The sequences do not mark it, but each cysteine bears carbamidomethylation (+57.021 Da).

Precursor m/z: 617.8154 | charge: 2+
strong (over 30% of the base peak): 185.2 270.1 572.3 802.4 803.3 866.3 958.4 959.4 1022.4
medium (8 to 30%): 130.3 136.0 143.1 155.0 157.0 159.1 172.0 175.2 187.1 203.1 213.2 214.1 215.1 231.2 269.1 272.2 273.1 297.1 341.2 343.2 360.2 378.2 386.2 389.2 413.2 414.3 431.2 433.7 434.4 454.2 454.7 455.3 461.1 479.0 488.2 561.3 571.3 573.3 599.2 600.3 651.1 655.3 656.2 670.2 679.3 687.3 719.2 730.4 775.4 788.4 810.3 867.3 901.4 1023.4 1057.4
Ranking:
* IVGVFM(ox)GENPR [high, 99%]
PTMs: oxidation on M6 | Molecular formula: C54H87N15O16S | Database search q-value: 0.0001 | Protein: Uncharacterized protein (Tery_0702, Q118D8)
Identified fragments:
- 175.2: y1
- 272.2: y2
- 386.2: y3
- 572.3: y5
- 719.2: y6
- 360.2: y6(2+)
- 866.3: y7
- 433.7: y7(2+)
- 1022.4: y9
- 561.3: y10(2+)
- 213.2: b2
- 270.1: b3
- 157.0: y1-18
- 185.2: a2
- 341.2: a4
- 573.3: y5 iso1
- 867.3: y7 iso1
- 1023.4: y9 iso1

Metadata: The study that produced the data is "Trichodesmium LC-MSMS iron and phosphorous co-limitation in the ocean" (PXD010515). Organism(s): Trichodesmium erythraeum IMS101. Peptides were generated by digestion with trypsin. Acquisition was done on Orbitrap Fusion. Fragment m/z values are accurate only to about 0.5.